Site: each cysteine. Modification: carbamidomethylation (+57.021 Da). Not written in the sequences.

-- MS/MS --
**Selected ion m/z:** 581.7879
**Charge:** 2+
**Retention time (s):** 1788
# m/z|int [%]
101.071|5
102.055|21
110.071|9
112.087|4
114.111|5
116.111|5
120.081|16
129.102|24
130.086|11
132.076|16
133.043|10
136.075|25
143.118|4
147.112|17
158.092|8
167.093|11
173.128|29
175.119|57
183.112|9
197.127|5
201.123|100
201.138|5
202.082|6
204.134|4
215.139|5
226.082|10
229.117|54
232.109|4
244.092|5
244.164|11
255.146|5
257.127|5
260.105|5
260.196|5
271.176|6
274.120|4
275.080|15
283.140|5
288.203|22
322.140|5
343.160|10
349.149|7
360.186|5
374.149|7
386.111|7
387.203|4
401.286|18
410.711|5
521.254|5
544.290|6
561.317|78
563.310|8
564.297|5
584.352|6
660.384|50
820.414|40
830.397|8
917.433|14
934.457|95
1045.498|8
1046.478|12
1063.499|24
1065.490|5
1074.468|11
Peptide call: VENCVCLLR - 0.98
Modifications: only the fixed ones; Theoretical neutral mass: 1161.5634 Da; Precursor mass error: -1.9 ppm; Residues the ladder does not order: none
Peak annotations: imm E = 102.055; imm R-NH3 = 112.087; imm C(cam) = 133.043; y_1-NH3 = 158.092; y_1 = 175.119; a_2 = 201.123; int EN-H2O = 226.082; b_2 = 229.117; int CV-CO = 232.109; int EN = 244.092; int CV = 260.105; y_2-NH3 = 271.176; int CL = 274.120; int NC = 275.080; y_2 = 288.203; b_3 = 343.160; int NCV = 374.149; int CLL = 387.203; y_3 = 401.286; y_6^2 = 410.711; y_4-NH3 = 544.290; y_4 = 561.317; y_5 = 660.384; y_6 = 820.414; y_7-NH3 = 917.433; y_7 = 934.457; y_8-H2O = 1045.498; y_8-NH3 = 1046.478; y_8 = 1063.499

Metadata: Organism(s): Homo sapiens. Sample details: run type: fraction series; strain: HCCLM3; material: cells; health: hepatocellular carcinoma; method: Q Exactive, data-dependent LC-MS/MS. Ion dissociation was performed by HCD.